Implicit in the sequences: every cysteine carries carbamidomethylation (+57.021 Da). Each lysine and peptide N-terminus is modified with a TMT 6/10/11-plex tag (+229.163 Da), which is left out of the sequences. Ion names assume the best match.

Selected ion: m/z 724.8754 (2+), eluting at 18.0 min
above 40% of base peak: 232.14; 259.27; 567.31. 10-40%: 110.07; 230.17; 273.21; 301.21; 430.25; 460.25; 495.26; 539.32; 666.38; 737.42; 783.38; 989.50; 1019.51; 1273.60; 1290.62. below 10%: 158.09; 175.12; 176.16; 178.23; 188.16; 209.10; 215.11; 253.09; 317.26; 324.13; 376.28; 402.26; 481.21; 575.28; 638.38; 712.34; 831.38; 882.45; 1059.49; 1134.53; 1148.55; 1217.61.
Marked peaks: y1 = 175.12, y2 = 232.14, y4 = 460.25, y5 = 575.28, y6 = 712.34, y7 = 783.38, y8 = 882.45, y9 = 1019.51, y10 = 1148.55, b1 = 301.21, b2 = 430.25, b3 = 567.31, b4 = 666.38, b5 = 737.42, b7 = 989.50, b7^2 = 495.26, b9 = 1217.61, y1-NH3 = 158.09, y2-NH3 = 215.11, a1 = 273.21, a2 = 402.26, a3 = 539.32, a4 = 638.38, AH internal = 209.10, HD internal = 253.09, AHD internal = 324.13, HDLD internal = 481.21, immonium H = 110.07, tag ion = 230.17
Best match: AEHVAHDLDGR
Confidence in the match: 99%
Also possible: -
PTMs: only the fixed ones | Chemical formula: C58[13C]4H98N19[15N]O20 | Calculated monoisotopic mass: 1447.7371 Da | Mass error: -0.6 ppm | Cleavages seen: 9 of 10 | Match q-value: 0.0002 | Order not shown by the fragments: L8-D9

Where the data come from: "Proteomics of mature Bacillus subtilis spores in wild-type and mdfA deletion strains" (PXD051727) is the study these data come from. The analysed material came from Bacillus subtilis PY79. Recorded for this sample: strain: PY79; material: mature spores; extract: high pH reversed-phase peptide fraction; fraction: 1. Proteins were subjected to digestion with trypsin. The instrument used was Orbitrap Fusion.